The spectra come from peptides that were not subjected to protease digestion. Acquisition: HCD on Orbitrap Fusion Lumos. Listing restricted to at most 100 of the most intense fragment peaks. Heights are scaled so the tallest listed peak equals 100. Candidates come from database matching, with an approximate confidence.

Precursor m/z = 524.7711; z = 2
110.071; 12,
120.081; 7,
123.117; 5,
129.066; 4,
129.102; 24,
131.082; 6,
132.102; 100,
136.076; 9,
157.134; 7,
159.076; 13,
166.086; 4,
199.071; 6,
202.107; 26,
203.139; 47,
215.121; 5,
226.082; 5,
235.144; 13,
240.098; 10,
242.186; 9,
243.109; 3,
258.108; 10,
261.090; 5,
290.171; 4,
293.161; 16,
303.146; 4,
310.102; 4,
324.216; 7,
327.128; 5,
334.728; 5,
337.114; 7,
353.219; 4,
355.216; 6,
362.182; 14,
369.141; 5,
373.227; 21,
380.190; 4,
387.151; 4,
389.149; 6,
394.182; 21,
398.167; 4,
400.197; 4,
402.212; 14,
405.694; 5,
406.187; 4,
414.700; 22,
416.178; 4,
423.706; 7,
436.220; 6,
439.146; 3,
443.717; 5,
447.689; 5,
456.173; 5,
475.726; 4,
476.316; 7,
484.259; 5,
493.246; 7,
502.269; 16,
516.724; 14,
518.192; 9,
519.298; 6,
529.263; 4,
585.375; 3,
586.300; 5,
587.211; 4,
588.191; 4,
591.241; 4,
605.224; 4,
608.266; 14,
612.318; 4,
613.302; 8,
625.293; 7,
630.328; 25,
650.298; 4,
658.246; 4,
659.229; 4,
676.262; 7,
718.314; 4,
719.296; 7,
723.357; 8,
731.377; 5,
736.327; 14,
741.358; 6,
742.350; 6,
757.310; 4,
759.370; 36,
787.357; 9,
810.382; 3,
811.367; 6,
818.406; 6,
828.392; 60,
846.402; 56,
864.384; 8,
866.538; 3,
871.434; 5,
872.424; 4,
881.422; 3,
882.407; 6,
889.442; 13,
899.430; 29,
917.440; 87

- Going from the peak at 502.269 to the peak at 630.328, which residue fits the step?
  Observed difference: 128.059. Matching residue: glutamine (Q). Residue mass: 128.059.

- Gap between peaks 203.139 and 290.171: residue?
  The difference is 87.032, which corresponds to serine (S), residue mass 87.032.

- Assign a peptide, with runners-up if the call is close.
  1) KLMEQESAL [firm]

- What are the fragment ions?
  132.102 y1; 203.139 y2; 290.171 y3; 242.186 b2; 373.227 b3; 502.269 b4; 630.328 b5; 759.370 b6; 380.190 b6(2+); 846.402 b7; 423.706 b7(2+); 917.440 b8; 529.263 y5-18; 355.216 b3-18; 484.259 b4-18; 612.318 b5-18; 613.302 b5-17; 741.358 b6-18; 742.350 b6-17; 828.392 b7-18; 414.700 b7-18(2+); 899.430 b8-18; 731.377 a6; 818.406 a7; 889.442 a8; 131.082 SA-28 internal; 159.076 SA internal; 240.098 EQ-18 internal; 258.108 EQ internal; 261.090 ME internal; 369.141 EQE-18 internal; 387.151 EQE internal; 389.149 MEQ internal; 416.178 QESA internal; 518.192 MEQE internal

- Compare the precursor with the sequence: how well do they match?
  The calculated m/z comes out at 524.7708, for an error of +0.6 ppm.